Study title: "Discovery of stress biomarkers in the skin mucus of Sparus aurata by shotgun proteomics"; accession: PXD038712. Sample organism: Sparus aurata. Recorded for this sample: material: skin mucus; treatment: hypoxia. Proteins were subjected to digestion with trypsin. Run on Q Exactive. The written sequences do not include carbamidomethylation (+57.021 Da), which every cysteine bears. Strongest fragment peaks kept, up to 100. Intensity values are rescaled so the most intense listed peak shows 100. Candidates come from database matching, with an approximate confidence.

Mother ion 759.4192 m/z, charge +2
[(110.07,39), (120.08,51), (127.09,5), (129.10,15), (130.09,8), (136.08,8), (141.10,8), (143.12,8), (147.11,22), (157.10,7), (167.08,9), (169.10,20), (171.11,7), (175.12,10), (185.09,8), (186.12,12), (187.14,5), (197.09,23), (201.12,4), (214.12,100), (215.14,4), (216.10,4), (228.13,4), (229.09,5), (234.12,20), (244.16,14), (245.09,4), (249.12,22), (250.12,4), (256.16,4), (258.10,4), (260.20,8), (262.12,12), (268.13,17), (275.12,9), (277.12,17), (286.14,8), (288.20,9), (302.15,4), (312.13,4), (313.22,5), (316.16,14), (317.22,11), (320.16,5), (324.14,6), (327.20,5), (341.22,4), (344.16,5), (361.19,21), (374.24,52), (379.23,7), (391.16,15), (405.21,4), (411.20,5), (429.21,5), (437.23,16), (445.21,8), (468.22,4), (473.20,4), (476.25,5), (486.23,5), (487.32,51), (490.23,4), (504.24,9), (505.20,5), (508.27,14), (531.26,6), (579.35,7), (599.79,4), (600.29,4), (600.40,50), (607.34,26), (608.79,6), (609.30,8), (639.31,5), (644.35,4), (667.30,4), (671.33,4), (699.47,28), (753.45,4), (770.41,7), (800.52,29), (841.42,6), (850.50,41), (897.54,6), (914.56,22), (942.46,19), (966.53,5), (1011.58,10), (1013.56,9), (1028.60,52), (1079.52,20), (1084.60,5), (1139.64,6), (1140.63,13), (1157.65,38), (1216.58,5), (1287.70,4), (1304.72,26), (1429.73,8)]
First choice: VNFENNTVILGGLK
Est. probability: 0.99
PTMs: none
Share of listed intensity explained: 61%
Fragment ions: 147.11 (y1 +K), 260.20 (y2 +L), 317.22 (y3 +G), 374.24 (y4 +G), 487.32 (y5 +L), 600.40 (y6 +I), 699.47 (y7 +V), 800.52 (y8 +T), 914.56 (y9 +N), 1028.60 (y10 +N), 1157.65 (y11 +E), 1304.72 (y12 +F), 214.12 (b2 +VN), 361.19 (b3 +F), 490.23 (b4 +E), 129.10 (y1-H2O), 130.09 (y1-NH3), 897.54 (y9-NH3), 1011.58 (y10-NH3), 1139.64 (y11-H2O), 1140.63 (y11-NH3), 1287.70 (y12-NH3), 644.35 (y12-NH3(2+)), 197.09 (b2-NH3), 344.16 (b3-NH3), 473.20 (b4-NH3), 186.12 (a2), 143.12 (internal LG-CO), 171.11 (internal LG), 201.12 (internal TV), 216.10 (internal NT), 228.13 (internal LGG), 229.09 (internal NN), 234.12 (internal NF-CO), 249.12 (internal FE-CO), 262.12 (internal NF), 277.12 (internal FE), 341.22 (internal ILGG), 391.16 (internal NFE), 429.21 (internal NNTV), 505.20 (internal NFEN), 120.08 (imm(F))